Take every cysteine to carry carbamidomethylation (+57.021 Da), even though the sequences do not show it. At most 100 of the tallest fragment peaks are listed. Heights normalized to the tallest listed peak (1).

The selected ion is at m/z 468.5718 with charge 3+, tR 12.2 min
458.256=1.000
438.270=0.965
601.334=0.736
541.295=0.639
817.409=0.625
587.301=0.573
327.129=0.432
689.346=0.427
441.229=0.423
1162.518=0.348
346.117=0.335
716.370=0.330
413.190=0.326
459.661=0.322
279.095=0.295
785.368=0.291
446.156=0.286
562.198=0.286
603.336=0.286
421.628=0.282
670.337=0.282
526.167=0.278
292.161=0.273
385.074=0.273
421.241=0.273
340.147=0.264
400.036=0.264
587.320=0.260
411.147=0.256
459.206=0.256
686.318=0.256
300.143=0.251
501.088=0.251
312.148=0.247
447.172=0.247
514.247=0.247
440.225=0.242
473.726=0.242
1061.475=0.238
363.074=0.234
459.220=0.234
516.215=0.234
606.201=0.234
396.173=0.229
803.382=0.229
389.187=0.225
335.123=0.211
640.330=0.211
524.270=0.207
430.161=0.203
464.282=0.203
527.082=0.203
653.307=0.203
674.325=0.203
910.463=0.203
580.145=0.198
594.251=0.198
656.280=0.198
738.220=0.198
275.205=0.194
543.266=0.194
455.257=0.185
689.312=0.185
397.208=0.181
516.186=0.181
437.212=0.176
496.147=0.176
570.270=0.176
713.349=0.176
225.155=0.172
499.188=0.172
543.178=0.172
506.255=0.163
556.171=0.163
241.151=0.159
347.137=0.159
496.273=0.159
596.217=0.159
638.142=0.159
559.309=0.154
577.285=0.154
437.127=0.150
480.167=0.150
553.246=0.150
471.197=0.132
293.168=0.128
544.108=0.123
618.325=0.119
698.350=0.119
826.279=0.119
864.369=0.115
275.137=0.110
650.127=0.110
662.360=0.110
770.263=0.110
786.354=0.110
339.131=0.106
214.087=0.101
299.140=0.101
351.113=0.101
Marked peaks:
- 275.205: y2
- 438.270: y3
- 601.334: y4
- 716.370: y5
- 817.409: y6
- 473.726: y7^2
- 1061.475: y8
- 1162.518: y9
- 458.256: b4
- 587.301: b5
- 803.382: b7
- 421.241: y3-NH3
- 698.350: y5-H2O
- 441.229: b4-NH3
- 570.270: b5-NH3
- 670.337: b6-H2O
- 785.368: b7-H2O
- 786.354: b7-NH3
- 559.309: a5
- 447.172: int. TDET
- 459.206: int. ITDE
Top hit: KITDETDYYKK - 0.99
Precursor mass error: -3.2 ppm; Share of listed intensity explained: 32%; Cleavages seen: 8 of 10; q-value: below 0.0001; Order not fixed by the main ion series: K1-I2

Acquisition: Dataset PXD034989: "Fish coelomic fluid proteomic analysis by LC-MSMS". Protease used: trypsin. Instrument of acquisition: timsTOF Pro.